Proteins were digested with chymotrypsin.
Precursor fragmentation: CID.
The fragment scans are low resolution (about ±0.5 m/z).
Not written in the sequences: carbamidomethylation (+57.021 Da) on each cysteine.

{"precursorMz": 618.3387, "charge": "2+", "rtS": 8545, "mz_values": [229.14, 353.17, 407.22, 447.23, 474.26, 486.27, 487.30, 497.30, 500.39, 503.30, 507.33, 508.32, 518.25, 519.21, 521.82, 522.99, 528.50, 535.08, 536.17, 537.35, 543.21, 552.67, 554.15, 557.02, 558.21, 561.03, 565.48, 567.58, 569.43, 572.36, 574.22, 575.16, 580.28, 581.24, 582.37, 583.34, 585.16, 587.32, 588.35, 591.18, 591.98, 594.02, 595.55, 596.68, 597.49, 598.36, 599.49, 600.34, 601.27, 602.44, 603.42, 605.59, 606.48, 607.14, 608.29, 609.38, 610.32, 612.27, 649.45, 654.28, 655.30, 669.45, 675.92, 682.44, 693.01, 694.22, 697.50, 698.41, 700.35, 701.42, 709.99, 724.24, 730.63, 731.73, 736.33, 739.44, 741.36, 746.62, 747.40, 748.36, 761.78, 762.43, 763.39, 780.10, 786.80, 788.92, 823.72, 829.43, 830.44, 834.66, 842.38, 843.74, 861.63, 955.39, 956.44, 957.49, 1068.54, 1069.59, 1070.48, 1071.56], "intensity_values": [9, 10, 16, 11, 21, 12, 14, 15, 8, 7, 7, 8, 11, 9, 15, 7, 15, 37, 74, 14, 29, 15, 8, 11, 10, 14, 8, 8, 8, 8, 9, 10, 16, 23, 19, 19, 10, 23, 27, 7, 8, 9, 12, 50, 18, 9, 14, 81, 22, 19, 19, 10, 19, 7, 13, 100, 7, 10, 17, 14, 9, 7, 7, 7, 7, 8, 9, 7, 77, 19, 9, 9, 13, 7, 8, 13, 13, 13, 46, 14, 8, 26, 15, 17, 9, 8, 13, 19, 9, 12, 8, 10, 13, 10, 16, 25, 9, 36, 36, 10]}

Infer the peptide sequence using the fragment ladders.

The uncharged mass of the precursor at m/z 618.3387 (2+) is 1234.663 Da.

y series, C-terminal residue first, counted from water plus a proton (19.018):
y? 407.22: +388.20 = a gap (residues unknown)
y? 536.17: +128.95 = E
y? 649.45: +113.28 = L/I
y? 762.43: +112.98 = L/I
y? 861.63: +99.20 = V
From the end of the y ladder to the whole peptide (MH+): 374.04 = a gap (residues unknown)

Start at 1.007 (a proton) and follow the b series from the N-terminus:
b? 474.26: +473.25 = a gap (residues unknown)
b? 587.32: +113.06 = L/I
b? 700.35: +113.03 = L/I
b? 829.43: +129.08 = E
b? 957.49: +128.06 = K/Q
b? 1070.48: +112.99 = L/I
Subtract the last b ion from the whole peptide (MH+, less water): 147.18 = F

That gives <374.04>VLLE(K/Q)LF; these steps do not settle the rest. Read L as L or I.

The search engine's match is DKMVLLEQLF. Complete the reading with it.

Gap 374.04 -> DKM (374.162)
Calculated mass 1234.663 Da; observed 1234.663 Da.

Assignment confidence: 0.99
Annotation:
ion	m/z
y3	407.22
b4	474.26
y4-H2O	518.25
y4	536.17
y4 M+1	537.35
b5-H2O	569.43
b5	587.32
precursor-H2O++	609.38
y5	649.45
b6-H2O	682.44
b6	700.35
b6 M+1	701.42
y6	762.43
y6 M+1	763.39
b7	829.43
b7 M+1	830.44
y7	861.63
b8	957.49
b9	1070.48
b9 M+1	1071.56